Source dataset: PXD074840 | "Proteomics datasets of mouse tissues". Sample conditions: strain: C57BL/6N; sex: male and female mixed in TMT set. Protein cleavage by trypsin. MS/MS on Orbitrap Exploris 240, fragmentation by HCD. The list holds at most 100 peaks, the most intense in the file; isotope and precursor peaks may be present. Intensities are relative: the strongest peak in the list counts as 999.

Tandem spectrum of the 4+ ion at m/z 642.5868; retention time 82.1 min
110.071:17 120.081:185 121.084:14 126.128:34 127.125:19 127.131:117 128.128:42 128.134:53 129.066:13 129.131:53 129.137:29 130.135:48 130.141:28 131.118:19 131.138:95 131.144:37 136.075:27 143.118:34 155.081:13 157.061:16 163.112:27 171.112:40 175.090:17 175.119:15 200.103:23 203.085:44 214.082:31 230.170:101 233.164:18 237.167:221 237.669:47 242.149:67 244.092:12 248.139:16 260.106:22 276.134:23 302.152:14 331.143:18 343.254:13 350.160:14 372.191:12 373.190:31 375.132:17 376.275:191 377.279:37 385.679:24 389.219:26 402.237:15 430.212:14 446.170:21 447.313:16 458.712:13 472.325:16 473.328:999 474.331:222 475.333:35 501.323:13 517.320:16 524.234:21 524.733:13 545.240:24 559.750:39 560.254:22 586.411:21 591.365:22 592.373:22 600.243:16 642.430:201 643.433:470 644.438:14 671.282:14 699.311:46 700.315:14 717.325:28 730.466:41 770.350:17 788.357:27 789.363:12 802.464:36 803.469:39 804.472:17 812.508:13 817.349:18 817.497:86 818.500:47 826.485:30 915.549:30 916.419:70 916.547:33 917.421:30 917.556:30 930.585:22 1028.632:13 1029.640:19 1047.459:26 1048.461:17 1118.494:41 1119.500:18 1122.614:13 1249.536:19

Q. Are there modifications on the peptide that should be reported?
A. Yes, it is modified: a TMT 6/10/11-plex tag on K22.

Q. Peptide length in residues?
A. 22 residues in total.

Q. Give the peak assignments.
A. imm. F at 120.081; imm. F M+1 at 121.084; reporter at 126.128; reporter at 127.125; reporter at 127.131; reporter at 128.128; reporter at 128.134; reporter at 129.131; reporter at 129.137; reporter at 130.135; reporter at 130.141; reporter at 131.138; reporter at 131.144; a2+ at 143.118; b2+ at 171.112; internal-AM-CO at 175.090; internal-AQ at 200.103; internal-AM at 203.085; cleaved tag at 230.170; y2++ at 237.167; y2++ M+1 at 237.669; internal-LQ at 242.149; internal-QD at 244.092; internal-QF-CO at 248.139; internal-MQ at 260.106; internal-QF at 276.134; b3+ at 302.152; internal-AMQ at 331.143; internal-MLQ at 373.190; internal-MQD at 375.132; y1+ at 376.275; y1+ M+1 at 377.279; internal-LQF at 389.219; b4+ at 430.212; internal-AMQD at 446.170; y2+ at 473.328; y2+ M+1 at 474.331; y2+ M+2 at 475.333; b5+ at 545.240; y3+ at 586.411; b7-H2O+ at 699.311; b7-H2O+ M+1 at 700.315; b7+ at 717.325; y5+ at 730.466; b8-H2O+ at 770.350; b8+ at 788.357; b8+ M+1 at 789.363; y6+ at 817.497; y6+ M+1 at 818.500; b9+ at 916.419; b9+ M+1 at 917.421; y7+ at 930.585; b10+ at 1047.459; b10+ M+1 at 1048.461; b11+ at 1118.494; b11+ M+1 at 1119.500; b12+ at 1249.536

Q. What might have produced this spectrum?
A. VAMQDATAQMAMLQFISSGLPK[TMT6plex]
Assignment confidence: very high, 99%
Could also be: none found

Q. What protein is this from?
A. Aconitate hydratase, mitochondrial (Aco2, Q99KI0), residues 96 to 117.